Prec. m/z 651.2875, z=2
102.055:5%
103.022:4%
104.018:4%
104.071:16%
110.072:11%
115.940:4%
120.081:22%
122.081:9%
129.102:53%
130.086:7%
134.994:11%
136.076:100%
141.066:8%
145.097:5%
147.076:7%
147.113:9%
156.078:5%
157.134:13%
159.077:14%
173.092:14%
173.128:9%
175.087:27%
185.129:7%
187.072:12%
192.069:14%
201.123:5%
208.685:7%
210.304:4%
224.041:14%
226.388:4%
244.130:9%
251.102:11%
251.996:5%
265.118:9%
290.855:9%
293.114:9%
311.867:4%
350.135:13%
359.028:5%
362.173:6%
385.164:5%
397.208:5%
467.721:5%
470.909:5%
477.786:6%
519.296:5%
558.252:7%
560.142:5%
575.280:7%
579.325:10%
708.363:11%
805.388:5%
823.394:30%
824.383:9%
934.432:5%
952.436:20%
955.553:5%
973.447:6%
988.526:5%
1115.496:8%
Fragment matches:
- y1 +K, 147.113
- y4 +FRE, 579.325
- y5 +E, 708.363
- y6 +D, 823.394
- y7 +E, 952.436
- y8 +Y, 1115.496
- y8++, 558.252
- b2 +AD, 187.072
- b3 +Y, 350.135
- y1-H2O, 129.102
- y1-NH3, 130.086
- y6-H2O, 805.388
- y7-H2O, 934.432
- y7-H2O++, 467.721
- a2, 159.077
- YE-CO internal, 265.118
- YE internal, 293.114
- imm(E), 102.055
- imm(F), 120.081
- imm(Y), 136.076
Top hit: ADYEDEFREK [secure]
Modifications: none | Calculated monoisotopic mass: 1300.5572 Da | Error: +2.5 ppm | Explained intensity: 53% | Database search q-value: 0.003 | Taxon: Desulfovibrio ferrophilus | Neutral mass: 1300.560 Da | Order taken from the database: A1-D2, F7-E9

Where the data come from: The sample originates from Desulfovibrio ferrophilus. Conditions of this sample: strain: IS5; material: whole cells. Digestion of the proteins employed trypsin. Instrument for these spectra: Q Exactive HF.